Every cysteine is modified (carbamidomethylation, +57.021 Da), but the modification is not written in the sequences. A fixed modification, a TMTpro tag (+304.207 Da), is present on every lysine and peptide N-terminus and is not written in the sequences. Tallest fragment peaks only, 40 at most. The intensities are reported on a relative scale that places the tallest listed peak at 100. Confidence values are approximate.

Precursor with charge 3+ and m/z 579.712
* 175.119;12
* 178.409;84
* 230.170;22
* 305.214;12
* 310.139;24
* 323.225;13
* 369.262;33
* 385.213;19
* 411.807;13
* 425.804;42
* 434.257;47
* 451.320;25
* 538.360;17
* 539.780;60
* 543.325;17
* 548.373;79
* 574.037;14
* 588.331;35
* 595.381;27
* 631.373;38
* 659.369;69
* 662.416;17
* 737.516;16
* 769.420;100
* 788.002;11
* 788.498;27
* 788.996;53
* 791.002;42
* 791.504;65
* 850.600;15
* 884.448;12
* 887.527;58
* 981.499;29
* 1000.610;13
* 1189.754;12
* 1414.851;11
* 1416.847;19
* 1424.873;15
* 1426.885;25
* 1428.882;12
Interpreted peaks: 451.320 (y1 +K), 548.373 (y2 +P), 662.416 (y3 +N), 887.527 (y5 +PQ), 1000.610 (y6 +L), 737.516 (b1 +K), 369.262 (b1++), 850.600 (b2 +L), 425.804 (b2++), 538.360 (b4++ +PQ), 1189.754 (b5 +N), 595.381 (b5++), 574.037 (parent-NH3+++), 305.214 (intact tag)
Interpretation: KLPQNPK
P(correct): 99%
Other candidates: nothing close
Mods: only the fixed ones
Explained intensity: 30%
Cleavages seen: 5 of 6
From protein: DDB1- and CUL4-associated factor 1 (DCAF1, Q9Y4B6)
Protein positions: 710-716
Protein's organism: Homo sapiens
Residues whose order the peaks leave open: P3-Q4

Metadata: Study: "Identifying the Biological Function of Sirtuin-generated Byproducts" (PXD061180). The sample derives from Homo sapiens. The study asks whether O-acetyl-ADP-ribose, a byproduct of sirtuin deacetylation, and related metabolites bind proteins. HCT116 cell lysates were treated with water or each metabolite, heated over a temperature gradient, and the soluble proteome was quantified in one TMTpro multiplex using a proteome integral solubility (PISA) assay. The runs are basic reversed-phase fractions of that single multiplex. Sample details: strain: HCT116; material: cell lysate; extract: soluble fraction after 48-58 °C heat gradient; multiplexed treatments: water control, O-acetyl-ADP-ribose, ADP-ribose, nicotinamide, NAD, AMP (1 mM each). Proteins were proteolysed with trypsin. Fragmentation: HCD; instrument: Orbitrap Fusion Lumos.